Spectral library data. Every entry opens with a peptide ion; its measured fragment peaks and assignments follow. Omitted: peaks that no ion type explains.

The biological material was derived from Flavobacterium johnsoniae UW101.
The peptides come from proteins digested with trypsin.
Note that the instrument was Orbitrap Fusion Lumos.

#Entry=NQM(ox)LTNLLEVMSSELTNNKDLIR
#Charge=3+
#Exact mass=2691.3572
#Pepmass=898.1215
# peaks
#1 1748.868: 31 = y15
#2 1620.837: 49 = y14 iso1
#3 1619.820: 35 = y14
#4 1520.764: 81 = y13
#5 1389.726: 99 = y12
#6 1302.700: 47 = y11
#7 1215.658: 26 = y10
#8 1086.622: 76 = y9
#9 973.538: 100 = y8
#10 931.475: 20 = y16++
#11 872.495: 44 = y7
#12 810.412: 23 = y14++
#13 758.446: 23 = y6
#14 644.408: 21 = y5
#15 401.286: 59 = y3
#16 390.143: 63 = b3
#17 341.217: 21 = internal-NLL
#18 329.181: 52 = internal-LTN
#19 326.145: 17 = b3-CH4SO
#20 243.132: 26 = internal-LE
#21 243.108: 88 = b2
#22 228.133: 26 = internal-NL
#23 226.081: 38 = b2-NH3
#24 216.096: 41 = internal-TN
#25 175.118: 40 = y1
$$$$
Match probability: 0.99

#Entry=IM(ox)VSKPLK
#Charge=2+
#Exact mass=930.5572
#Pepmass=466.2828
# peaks
#1 818.473: 32 = y7
#2 754.476: 41 = y7-CH4SO
#3 721.455: 6 = b7-CH4SO
#4 672.371: 5 = b6
#5 671.440: 100 = y6
#6 653.429: 8 = y6-H2O
#7 608.374: 5 = b6-CH4SO
#8 572.373: 43 = y5
#9 554.361: 5 = y5-H2O
#10 485.342: 14 = y4
#11 462.236: 3 = internal-M(ox)VSK
#12 434.284: 24 = p-CH4SO++
#13 409.741: 30 = y7++
#14 377.743: 23 = y7-CH4SO++
#15 360.194: 6 = b3
#16 357.248: 100 = y3
#17 339.237: 16 = y3-H2O
#18 334.141: 6 = internal-M(ox)VS
#19 315.201: 5 = internal-VSK
#20 296.195: 5 = b3-CH4SO
#21 261.125: 46 = b2
#22 260.195: 8 = y2
#23 247.110: 8 = internal-M(ox)V
#24 219.115: 13 = internal-M(ox)V-CO
#25 216.133: 16 = internal-SK
#26 211.143: 9 = internal-PL
#27 197.127: 16 = b2-CH4SO
#28 183.148: 6 = internal-PL-CO
#29 147.112: 37 = y1
#30 130.085: 25 = y1-NH3
#31 129.101: 60 = y1-H2O
$$$$
Match probability: 0.99

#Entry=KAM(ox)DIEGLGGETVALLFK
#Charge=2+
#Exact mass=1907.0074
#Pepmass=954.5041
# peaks
#1 1437.742: 14 = b15-CH4SO
#2 1388.659: 27 = b14
#3 1333.731: 28 = y13
#4 1324.661: 30 = b14-CH4SO
#5 1253.624: 13 = b13-CH4SO
#6 1218.557: 35 = b12
#7 1204.684: 35 = y12
#8 1200.546: 46 = b12-H2O
#9 1154.558: 19 = b12-CH4SO
#10 1117.510: 29 = b11
#11 1053.512: 14 = b11-CH4SO
#12 1034.579: 37 = y10
#13 988.470: 18 = b10
#14 977.558: 10 = y9
#15 931.447: 23 = b9
#16 874.427: 51 = b8
#17 810.429: 20 = b8-CH4SO
#18 791.496: 11 = y7
#19 761.344: 15 = b7
#20 704.323: 21 = b6
#21 697.346: 11 = b7-CH4SO
#22 690.450: 11 = y6
#23 650.312: 22 = b13-H2O++
#24 640.326: 12 = b6-CH4SO
#25 609.783: 25 = b12++
#26 600.778: 34 = b12-H2O++
#27 591.382: 39 = y5
#28 575.282: 22 = b5
#29 547.287: 16 = a5
#30 520.346: 32 = y4
#31 511.284: 16 = b5-CH4SO
#32 462.198: 23 = b4
#33 407.263: 44 = y3
#34 398.201: 26 = b4-CH4SO
#35 376.151: 20 = internal-M(ox)DI
#36 347.172: 17 = b3
#37 334.105: 43 = internal-AM(ox)D
#38 298.211: 12 = internal-ALL
#39 294.179: 100 = y2
#40 283.175: 16 = b3-CH4SO
#41 276.168: 21 = y2-H2O
#42 263.068: 19 = internal-M(ox)D
#43 244.091: 13 = internal-GGE
#44 227.174: 10 = internal-LL
#45 219.078: 13 = internal-AM(ox)
#46 201.122: 16 = internal-TV
#47 200.138: 10 = b2
$$$$
Match probability: 0.99

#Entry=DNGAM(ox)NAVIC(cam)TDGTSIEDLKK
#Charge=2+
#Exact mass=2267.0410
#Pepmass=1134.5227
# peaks
#1 1763.869: 10 = y16
#2 1649.831: 10 = y15
#3 1578.794: 39 = y14
#4 1479.726: 100 = y13
#5 1461.715: 16 = y13-H2O
#6 1366.642: 86 = y12
#7 1349.627: 18 = y12-NH3
#8 1348.633: 16 = y12-H2O
#9 1206.613: 37 = y11
#10 1105.567: 28 = y10
#11 990.541: 76 = y9
#12 972.532: 10 = y9-H2O
#13 933.519: 9 = y8
#14 832.473: 24 = y7
#15 789.316: 12 = b8
#16 772.292: 20 = b8-NH3
#17 745.442: 14 = y6
#18 725.318: 10 = b8-CH4SO
#19 690.248: 41 = b7
#20 673.222: 49 = b7-NH3
#21 672.238: 12 = b7-H2O
#22 632.358: 39 = y5
#23 626.250: 26 = b7-CH4SO
#24 614.348: 9 = y5-H2O
#25 602.185: 31 = b6-NH3
#26 505.169: 13 = b5
#27 503.316: 31 = y4
#28 488.142: 15 = b5-NH3
#29 487.158: 9 = b5-H2O
#30 445.191: 11 = internal-SIED
#31 432.189: 9 = internal-M(ox)NAV
#32 390.142: 12 = internal-NGAM(ox)
#33 388.290: 28 = y3
#34 358.159: 11 = internal-IED
#35 358.134: 28 = b4
#36 341.108: 17 = b4-NH3
#37 333.121: 35 = internal-AM(ox)N
#38 287.097: 41 = b3
#39 285.154: 10 = internal-NAV
#40 275.206: 24 = y2
#41 262.084: 31 = internal-M(ox)N
#42 242.185: 16 = internal-LK
#43 230.076: 16 = b2
$$$$
Match probability: 0.99

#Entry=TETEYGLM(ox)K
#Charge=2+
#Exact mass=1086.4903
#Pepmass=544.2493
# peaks
#1 857.402: 56 = y7
#2 793.404: 57 = y7-CH4SO
#3 756.355: 15 = y6
#4 692.357: 11 = y6-CH4SO
#5 627.314: 40 = y5
#6 563.316: 26 = y5-CH4SO
#7 464.251: 24 = y4
#8 451.180: 5 = internal-TEYG
#9 407.230: 7 = y3
#10 400.253: 13 = y4-CH4SO
#11 332.144: 5 = b3
#12 314.134: 6 = b3-H2O
#13 294.147: 22 = y2
#14 231.096: 67 = b2
#15 230.149: 8 = y2-CH4SO
#16 213.086: 11 = b2-H2O
#17 203.102: 100 = a2
#18 147.112: 34 = y1
#19 136.075: 5 = imm Y
#20 130.085: 16 = y1-NH3
#21 129.101: 30 = y1-H2O
$$$$
Match probability: 0.99

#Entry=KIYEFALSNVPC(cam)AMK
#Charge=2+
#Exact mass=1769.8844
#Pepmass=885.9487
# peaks
#1 1529.688: 7 = y13
#2 1091.532: 5 = y10 iso1
#3 1090.528: 5 = y10
#4 1048.526: 5 = b9-H2O
#5 906.414: 12 = y8
#6 819.390: 5 = y7
#7 705.339: 5 = y6
#8 606.270: 100 = y5
#9 534.287: 6 = b4
#10 511.215: 7 = internal-YEFA
#11 460.165: 10 = internal-PC(cam)AM
#12 377.253: 5 = a3
#13 349.188: 15 = y3
#14 329.126: 34 = internal-PC(cam)A
#15 278.152: 7 = y2
#16 147.112: 18 = y1
$$$$
Match probability: 0.90